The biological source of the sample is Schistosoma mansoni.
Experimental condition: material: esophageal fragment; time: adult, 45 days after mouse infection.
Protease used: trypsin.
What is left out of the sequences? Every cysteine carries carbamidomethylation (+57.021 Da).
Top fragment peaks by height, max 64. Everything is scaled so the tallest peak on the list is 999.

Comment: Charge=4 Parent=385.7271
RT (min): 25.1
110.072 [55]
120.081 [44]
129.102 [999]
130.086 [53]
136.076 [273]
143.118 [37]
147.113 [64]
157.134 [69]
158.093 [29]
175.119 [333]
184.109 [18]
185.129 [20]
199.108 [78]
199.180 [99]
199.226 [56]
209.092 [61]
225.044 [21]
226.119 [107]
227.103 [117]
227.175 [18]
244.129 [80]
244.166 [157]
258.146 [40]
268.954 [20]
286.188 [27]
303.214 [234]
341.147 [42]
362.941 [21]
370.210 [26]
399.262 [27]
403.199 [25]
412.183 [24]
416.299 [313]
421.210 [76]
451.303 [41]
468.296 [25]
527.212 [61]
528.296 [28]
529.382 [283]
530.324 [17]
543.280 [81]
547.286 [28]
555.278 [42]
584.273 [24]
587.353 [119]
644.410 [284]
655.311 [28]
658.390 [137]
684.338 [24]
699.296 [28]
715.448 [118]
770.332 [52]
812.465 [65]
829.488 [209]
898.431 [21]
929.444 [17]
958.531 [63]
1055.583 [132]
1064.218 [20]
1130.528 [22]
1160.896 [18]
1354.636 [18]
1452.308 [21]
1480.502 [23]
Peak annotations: [(158.093, "y1-NH3"), (175.119, "y1"), (286.188, "y2-NH3"), (303.214, "y2"), (341.147, "int PEN"), (412.183, "int PENA"), (416.299, "y3"), (527.212, "int PENAD"), (528.296, "y9^2+"), (529.382, "y4"), (644.410, "y5"), (715.448, "y6"), (812.465, "y7-NH3"), (829.488, "y7"), (958.531, "y8"), (1055.583, "y9")]
Candidate sequences:
#1 IKDKPENADLLKR, probability 99%
PTMs: none | Molecular formula: C67H118N20O21 | Calculated monoisotopic mass: 1538.8780 Da | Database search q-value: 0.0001 | Protein match: Uncharacterized protein (C4Q310) | Location: 154-166 | Species: Schistosoma mansoni